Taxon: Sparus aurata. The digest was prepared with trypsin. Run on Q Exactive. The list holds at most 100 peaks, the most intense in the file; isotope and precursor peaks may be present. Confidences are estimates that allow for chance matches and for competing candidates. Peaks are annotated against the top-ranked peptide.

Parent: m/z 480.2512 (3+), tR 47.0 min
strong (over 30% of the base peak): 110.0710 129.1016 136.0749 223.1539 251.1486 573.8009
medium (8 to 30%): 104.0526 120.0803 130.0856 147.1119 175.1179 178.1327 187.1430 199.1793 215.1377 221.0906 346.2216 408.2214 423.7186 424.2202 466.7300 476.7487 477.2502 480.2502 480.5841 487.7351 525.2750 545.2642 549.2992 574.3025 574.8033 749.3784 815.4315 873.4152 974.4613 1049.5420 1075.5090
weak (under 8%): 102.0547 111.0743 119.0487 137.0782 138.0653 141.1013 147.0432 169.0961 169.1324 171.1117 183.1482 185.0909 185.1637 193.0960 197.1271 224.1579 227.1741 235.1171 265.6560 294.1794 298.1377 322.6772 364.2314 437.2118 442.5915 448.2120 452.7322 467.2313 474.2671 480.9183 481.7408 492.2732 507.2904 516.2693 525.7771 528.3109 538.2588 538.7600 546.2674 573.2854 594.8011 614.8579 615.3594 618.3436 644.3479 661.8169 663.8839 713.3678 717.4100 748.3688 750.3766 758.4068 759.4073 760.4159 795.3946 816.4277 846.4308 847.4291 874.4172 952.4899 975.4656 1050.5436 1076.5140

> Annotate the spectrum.
147.1119 y1 +K, 294.1794 y2 +F, 408.2214 y3 +N, 507.2904 y4 +V, 644.3479 y5 +H, 322.6772 y5²⁺, 873.4152 y8 +GGD, 437.2118 y8²⁺, 974.4613 y9 +T, 487.7351 y9²⁺, 1075.5090 y10 +T, 538.2588 y10²⁺, 594.8011 y11²⁺ +I, 251.1486 b2 +HI, 364.2314 b3 +I, 795.3946 b8, 466.7300 b9²⁺ +H, 516.2693 b10²⁺ +V, 573.2854 b11²⁺ +N, 129.1016 y1-H2O, 130.0856 y1-NH3, 346.2216 b3-H2O, 223.1539 a2, 480.2502 parent³⁺, 110.0710 imm H, 120.0803 imm F, 111.0743 imm H iso1, 224.1579 a2 iso1, 467.2313 b9²⁺ iso1, 480.5841 parent³⁺ iso1, 480.9183 parent³⁺ iso2, 538.7600 y10²⁺ iso1, 874.4172 y8 iso1, 975.4656 y9 iso1, 1076.5140 y10 iso1

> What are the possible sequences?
{"HIITTGGDHVNFK": 0.99}